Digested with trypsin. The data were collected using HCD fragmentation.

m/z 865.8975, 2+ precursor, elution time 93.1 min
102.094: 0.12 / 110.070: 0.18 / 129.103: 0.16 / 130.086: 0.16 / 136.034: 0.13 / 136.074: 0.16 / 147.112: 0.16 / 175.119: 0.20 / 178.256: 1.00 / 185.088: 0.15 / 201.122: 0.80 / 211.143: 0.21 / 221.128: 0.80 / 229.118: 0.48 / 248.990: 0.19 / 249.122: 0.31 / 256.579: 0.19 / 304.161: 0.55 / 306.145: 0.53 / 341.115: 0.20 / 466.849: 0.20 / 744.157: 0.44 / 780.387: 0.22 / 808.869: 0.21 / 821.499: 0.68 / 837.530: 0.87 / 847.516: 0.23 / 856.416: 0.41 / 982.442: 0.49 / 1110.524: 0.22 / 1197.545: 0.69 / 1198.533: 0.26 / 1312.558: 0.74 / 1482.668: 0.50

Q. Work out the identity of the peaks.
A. 175.119 y1, 201.122 LD-CO internal, 221.128 a2, 229.118 LD internal, 249.122 b2, 304.161 y2, 306.145 b3, 780.387 y6, 982.442 y8, 1110.524 y9, 1197.545 y10, 1312.558 y11, 1482.668 y13

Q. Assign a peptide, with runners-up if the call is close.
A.
* TFGLDSQDSTFLDER | 0.99

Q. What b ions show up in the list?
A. b2 and b3.

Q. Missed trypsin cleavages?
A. There are none.